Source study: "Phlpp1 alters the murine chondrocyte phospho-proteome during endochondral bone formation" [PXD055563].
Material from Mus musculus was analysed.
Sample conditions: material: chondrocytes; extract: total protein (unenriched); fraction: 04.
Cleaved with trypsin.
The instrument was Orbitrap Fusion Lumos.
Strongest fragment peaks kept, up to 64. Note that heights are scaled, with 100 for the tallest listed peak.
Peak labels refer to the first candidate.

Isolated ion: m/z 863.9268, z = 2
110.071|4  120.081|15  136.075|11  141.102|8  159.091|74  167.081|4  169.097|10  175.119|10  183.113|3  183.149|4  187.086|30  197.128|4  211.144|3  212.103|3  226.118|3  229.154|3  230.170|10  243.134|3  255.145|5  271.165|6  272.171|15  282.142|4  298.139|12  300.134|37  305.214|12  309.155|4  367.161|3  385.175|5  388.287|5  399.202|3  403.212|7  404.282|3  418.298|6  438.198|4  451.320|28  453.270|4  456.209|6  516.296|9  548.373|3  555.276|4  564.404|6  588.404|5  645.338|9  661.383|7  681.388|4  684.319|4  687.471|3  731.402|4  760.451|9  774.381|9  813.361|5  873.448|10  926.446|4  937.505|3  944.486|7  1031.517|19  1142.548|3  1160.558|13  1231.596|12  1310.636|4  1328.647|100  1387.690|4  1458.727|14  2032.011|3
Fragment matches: 175.119 is y1 +R; 272.171 is y2 +P; 403.212 is y3 +M; 516.296 is y4 +L; 645.338 is y5 +E; 774.381 is y6 +E; 873.448 is y7 +V; 944.486 is y8 +A; 1031.517 is y9 +S; 1160.558 is y10 +E; 1231.596 is y11 +A; 1328.647 is y12 +P; 300.134 is b2 +[+42.0106]-AW; 399.202 is b3 +V; 255.145 is y2-17; 1142.548 is y10-18; 1310.636 is y12-18; 141.102 is PA-28 internal; 169.097 is PA internal; 197.128 is VP internal; 243.134 is EL internal; 298.139 is PAE internal; 456.209 is PAESA internal; 555.276 is PAESAV internal; 159.091 is imm. W
Possible identities:
1. [+42.0106]-AWVPAESAVEELMPR (near certain)
Mods: acetylation on the N-terminus
Calculated mass: 1725.8396 Da
Error: -0.3 ppm
Explained intensity: 61%
Backbone bonds with an ion: 13 of 14
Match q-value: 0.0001
Taxon: Mus musculus
Order not shown by the fragments: A1-W2